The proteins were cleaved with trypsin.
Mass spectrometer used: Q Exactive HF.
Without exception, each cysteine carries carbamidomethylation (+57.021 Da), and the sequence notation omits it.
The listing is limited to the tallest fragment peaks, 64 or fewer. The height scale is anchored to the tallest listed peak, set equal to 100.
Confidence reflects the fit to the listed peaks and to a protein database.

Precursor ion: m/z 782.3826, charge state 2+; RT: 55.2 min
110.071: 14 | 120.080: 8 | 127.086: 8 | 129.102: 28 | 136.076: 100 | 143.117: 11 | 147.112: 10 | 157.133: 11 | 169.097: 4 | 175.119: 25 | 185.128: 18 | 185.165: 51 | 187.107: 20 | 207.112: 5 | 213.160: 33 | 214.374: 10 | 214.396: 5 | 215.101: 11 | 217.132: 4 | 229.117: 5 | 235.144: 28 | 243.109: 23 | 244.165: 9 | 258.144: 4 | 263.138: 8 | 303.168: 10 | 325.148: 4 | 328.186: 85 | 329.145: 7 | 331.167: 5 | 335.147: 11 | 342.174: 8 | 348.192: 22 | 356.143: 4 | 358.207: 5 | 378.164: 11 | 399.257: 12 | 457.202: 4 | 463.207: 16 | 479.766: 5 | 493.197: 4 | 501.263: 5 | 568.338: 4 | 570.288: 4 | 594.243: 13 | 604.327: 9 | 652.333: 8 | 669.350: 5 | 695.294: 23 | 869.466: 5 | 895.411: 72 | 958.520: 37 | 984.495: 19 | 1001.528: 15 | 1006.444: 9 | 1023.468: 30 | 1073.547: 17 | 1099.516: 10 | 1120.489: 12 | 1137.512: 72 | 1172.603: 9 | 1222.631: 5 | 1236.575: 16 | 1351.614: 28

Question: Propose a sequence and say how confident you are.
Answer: VLDVNQISTMQCR
ID confidence: 99%
Other contenders: none in contention

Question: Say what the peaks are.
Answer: 175.119: y1; 185.165: a2; 187.107: int(DV-CO); 213.160: b2; 215.101: int(DV); 229.117: int(LD); 243.109: int(NQ); 328.186: b3; 329.145: int(DVN); 335.147: y2; 342.174: int(VNQ); 457.202: int(DVNQ); 463.207: y3; 594.243: y4; 652.333: b6-NH3; 669.350: b6; 695.294: y5; 869.466: b8; 895.411: y7; 1006.444: y8-NH3; 1023.468: y8; 1120.489: y9-NH3; 1137.512: y9; 1236.575: y10; 1351.614: y11

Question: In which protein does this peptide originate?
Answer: 26S proteasome non-ATPase regulatory subunit 13 (DPMN_040898, A0A9D4CXK3), residues 342 to 354.

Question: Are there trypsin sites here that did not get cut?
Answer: Zero.